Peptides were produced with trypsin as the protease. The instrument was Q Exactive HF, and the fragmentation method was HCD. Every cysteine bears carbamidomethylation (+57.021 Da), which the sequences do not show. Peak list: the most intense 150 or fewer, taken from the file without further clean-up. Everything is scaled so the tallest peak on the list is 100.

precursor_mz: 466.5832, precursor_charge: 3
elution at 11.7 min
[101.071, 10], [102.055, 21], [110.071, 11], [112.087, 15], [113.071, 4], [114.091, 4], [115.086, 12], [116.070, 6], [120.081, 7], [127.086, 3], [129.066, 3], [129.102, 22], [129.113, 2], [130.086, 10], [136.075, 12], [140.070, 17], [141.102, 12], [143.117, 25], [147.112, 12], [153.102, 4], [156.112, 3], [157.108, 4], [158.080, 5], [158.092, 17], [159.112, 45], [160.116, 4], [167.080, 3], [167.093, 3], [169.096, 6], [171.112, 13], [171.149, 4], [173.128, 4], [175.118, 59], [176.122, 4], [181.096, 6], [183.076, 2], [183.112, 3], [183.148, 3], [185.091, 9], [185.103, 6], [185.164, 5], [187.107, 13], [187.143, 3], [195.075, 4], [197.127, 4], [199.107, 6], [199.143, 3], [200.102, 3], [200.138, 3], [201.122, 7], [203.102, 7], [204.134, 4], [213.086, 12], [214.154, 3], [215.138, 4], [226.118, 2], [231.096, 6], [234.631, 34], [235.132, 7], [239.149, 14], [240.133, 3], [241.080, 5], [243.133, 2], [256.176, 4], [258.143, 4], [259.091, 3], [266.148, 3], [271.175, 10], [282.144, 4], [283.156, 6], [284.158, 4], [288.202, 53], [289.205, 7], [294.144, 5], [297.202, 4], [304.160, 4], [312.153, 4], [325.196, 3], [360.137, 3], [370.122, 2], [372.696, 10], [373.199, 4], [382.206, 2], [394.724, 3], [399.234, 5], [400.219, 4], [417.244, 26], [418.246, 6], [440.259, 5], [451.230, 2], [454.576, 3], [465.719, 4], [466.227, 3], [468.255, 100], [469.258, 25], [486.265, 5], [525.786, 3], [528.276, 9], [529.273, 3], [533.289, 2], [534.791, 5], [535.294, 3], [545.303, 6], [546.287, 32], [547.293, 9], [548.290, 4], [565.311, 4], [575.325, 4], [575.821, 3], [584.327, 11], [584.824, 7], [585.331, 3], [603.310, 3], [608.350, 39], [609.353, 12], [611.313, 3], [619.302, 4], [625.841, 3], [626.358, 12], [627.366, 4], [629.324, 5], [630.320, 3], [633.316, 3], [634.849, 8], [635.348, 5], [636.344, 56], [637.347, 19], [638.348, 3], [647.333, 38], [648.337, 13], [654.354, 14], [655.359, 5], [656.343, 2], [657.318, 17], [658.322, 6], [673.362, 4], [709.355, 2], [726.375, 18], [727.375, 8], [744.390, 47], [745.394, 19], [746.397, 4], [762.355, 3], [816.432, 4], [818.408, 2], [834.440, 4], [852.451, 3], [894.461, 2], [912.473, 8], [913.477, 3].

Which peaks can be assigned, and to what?
y1 (175.118) | y2 (288.202) | y3 (417.244) | y4 (546.287) | y5 (647.333) | y6 (744.390) | y6(2+) (372.696) | y8 (912.473) | y9(2+) (534.791) | y10(2+) (584.327) | y11(2+) (634.849) | b2 (231.096) | b4 (486.265) | b6 (654.354) | b8 (852.451) | y1-H2O (157.108) | y1-NH3 (158.092) | y2-NH3 (271.175) | y3-H2O (399.234) | y3-NH3 (400.219) | y4-H2O (528.276) | y5-H2O (629.324) | y6-H2O (726.375) | y8-H2O (894.461) | y9-H2O(2+) (525.786) | y10-H2O(2+) (575.325) | y11-H2O(2+) (625.841) | b2-H2O (213.086) | b3-H2O (312.153) | b4-H2O (468.255) | b4-H2O(2+) (234.631) | b5-H2O (565.311) | b5-H2O(2+) (283.156) | b6-H2O (636.344) | b8-H2O (834.440) | b11-H2O(2+) (603.310) | a1 (102.055) | a2 (203.102) | a6 (626.358) | int. PA-CO (141.102) | int. PA (169.096) | int. PT-CO (171.112) | int. TV-CO (173.128) | int. PT-H2O (181.096) | int. TV-H2O (183.112) | int. PT (199.107) | int. TV (201.122) | int. EL-CO (215.138) | int. EE-H2O (241.080) | int. EL (243.133) | int. VR (256.176) | int. EE (259.091) | int. PAP (266.148) | int. RPA (325.196) | int. TEE (360.137) | Imm-R-NH3 (112.087) | Imm-R (129.113) | y1 M+1 (176.122) | b4-H2O(2+) M+1 (235.132) | y2 M+1 (289.205) | y6(2+) M+1 (373.199) | y3 M+1 (418.246) | b4-H2O M+1 (469.258) | y9(2+) M+1 (535.294) | y4 M+1 (547.293) | y10(2+) M+1 (584.824) | y10(2+) M+2 (585.331) | a6 M+1 (627.366) | y11(2+) M+1 (635.348) | b6-H2O M+1 (637.347) | b6-H2O M+2 (638.348) | y5 M+1 (648.337) | b6 M+1 (655.359) | y6-H2O M+1 (727.375) | y6 M+1 (745.394) | y6 M+2 (746.397) | y8 M+1 (913.477)

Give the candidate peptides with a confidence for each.
ETVRPAPTEELR [0.99]